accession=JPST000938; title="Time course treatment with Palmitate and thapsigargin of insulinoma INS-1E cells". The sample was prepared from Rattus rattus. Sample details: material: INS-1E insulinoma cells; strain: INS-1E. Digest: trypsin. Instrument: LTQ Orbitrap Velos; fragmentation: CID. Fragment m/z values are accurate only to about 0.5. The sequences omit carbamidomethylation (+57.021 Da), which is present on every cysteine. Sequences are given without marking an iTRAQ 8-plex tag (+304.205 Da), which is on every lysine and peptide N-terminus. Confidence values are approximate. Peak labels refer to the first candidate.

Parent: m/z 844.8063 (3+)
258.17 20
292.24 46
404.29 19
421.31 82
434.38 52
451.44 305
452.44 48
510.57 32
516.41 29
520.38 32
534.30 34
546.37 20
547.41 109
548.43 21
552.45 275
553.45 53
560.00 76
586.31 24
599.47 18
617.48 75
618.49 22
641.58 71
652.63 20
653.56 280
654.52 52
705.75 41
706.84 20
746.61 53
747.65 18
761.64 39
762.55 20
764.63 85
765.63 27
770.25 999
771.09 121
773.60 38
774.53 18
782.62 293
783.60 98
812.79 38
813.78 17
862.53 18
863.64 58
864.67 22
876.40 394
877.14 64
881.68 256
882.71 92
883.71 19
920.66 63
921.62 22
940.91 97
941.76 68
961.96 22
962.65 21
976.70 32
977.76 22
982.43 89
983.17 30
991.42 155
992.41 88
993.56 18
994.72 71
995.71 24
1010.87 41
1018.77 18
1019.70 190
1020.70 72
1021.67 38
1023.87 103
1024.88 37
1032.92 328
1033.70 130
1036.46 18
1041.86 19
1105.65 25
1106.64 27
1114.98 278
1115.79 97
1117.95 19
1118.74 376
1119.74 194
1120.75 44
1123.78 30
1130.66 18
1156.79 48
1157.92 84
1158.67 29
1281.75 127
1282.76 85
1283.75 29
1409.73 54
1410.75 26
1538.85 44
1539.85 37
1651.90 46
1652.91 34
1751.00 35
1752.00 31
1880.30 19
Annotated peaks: 451.44 = y1; 452.44 = y1 isotope; 547.41 = b2; 548.43 = b2 isotope; 552.45 = y2; 553.45 = y2 isotope; 617.48 = y8-H2O 2+; 641.58 = b8 2+; 653.56 = y3; 654.52 = y3 isotope; 764.63 = y4-H2O; 770.25 = b10 2+; 773.60 = b4; 774.53 = b4 isotope; 782.62 = y4; 783.60 = y4 isotope; 863.64 = y5-H2O; 876.40 = b12 2+; 881.68 = y5; 882.71 = y5 isotope; 920.66 = b5; 921.62 = b5 isotope; 940.91 = b13 2+; 976.70 = y6-H2O; 991.42 = b14 2+; 994.72 = y6; 995.71 = y6 isotope; 1019.70 = b6; 1020.70 = b6 isotope; 1032.92 = b15-H2O 2+; 1118.74 = b7; 1119.74 = b7 isotope; 1123.78 = y7; 1281.75 = b8; 1282.76 = b8 isotope; 1409.73 = b9; 1410.75 = b9 isotope; 1538.85 = b10; 1539.85 = b10 isotope; 1651.90 = b11; 1652.91 = b11 isotope; 1751.00 = b12; 1752.00 = b12 isotope
Top candidate: ELPEFVVYQEIVETTK (prob. 0.99)
Modified residues: only the fixed ones
Formula: C103[13C]14H186N24[15N]2O35
Mass error: -0.5 ppm
Bond coverage: 13 of 15
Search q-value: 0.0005
Source protein: DEAH-box helicase 37 (Dhx37, A0ABK0LZ73)
Protein positions: 1034-1049
Order taken from the database: E1-L2, P3-E4